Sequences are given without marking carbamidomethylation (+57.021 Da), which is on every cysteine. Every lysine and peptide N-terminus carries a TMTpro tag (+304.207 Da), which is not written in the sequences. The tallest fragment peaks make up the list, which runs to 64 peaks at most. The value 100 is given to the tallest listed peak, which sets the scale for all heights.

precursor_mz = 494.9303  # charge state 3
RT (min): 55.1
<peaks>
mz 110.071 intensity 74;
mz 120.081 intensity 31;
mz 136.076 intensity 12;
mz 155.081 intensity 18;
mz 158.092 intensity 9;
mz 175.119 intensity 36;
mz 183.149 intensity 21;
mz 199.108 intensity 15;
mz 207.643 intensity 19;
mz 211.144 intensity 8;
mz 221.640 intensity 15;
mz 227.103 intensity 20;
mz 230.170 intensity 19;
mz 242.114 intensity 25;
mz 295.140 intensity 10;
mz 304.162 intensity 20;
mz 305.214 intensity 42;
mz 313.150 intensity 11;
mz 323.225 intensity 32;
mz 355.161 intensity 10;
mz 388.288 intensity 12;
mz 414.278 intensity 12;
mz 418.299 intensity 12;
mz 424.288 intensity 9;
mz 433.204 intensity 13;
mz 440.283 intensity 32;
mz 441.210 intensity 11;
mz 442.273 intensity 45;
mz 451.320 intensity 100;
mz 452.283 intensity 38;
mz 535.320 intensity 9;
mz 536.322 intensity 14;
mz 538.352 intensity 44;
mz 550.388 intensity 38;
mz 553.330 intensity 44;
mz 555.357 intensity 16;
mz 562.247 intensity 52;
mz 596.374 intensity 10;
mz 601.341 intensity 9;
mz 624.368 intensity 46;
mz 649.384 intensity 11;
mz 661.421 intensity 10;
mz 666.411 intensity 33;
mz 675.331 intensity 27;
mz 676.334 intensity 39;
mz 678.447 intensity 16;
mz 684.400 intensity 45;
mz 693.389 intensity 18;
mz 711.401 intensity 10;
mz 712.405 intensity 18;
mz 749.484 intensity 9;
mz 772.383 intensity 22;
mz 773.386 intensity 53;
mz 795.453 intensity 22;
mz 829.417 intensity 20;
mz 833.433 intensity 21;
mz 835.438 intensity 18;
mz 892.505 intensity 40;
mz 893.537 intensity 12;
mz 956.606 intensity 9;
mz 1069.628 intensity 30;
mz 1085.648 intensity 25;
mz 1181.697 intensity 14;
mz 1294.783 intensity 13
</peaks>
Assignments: 175.119 is y1 +R, 304.162 is y2 +E, 433.204 is y3 +E, 562.247 is y4 +E, 675.331 is y5 +L, 772.383 is y6 +P, 452.283 is b1 +F, 553.330 is b2 +T, 624.368 is b3 +A, 711.401 is b4 +S, 158.092 is y1-NH3, 535.320 is b2-H2O, 693.389 is b4-H2O, 424.288 is a1, 596.374 is a3, 120.081 is immonium F, 305.214 is tag ion
Peptide: FTASPLEEER
Posterior probability: 99%
Also possible: none in contention
Modified residues: only the fixed ones
Elemental formula: C59[13C]7H104N14[15N]2O22
Calculated mass: 1481.7687 Da
Mass error: +0.3 ppm
Explained intensity: 28%
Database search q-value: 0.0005
From protein: Biliverdin reductase A (Blvra, P46844)

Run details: Sampled organism(s): Rattus norvegicus. Experimental condition: material: hippocampus; time: young adult (8 weeks old at start); tmt mix: ethanol gavage and water gavage rats; fraction: 19. For digestion, trypsin was used. Data were collected on Q Exactive HF.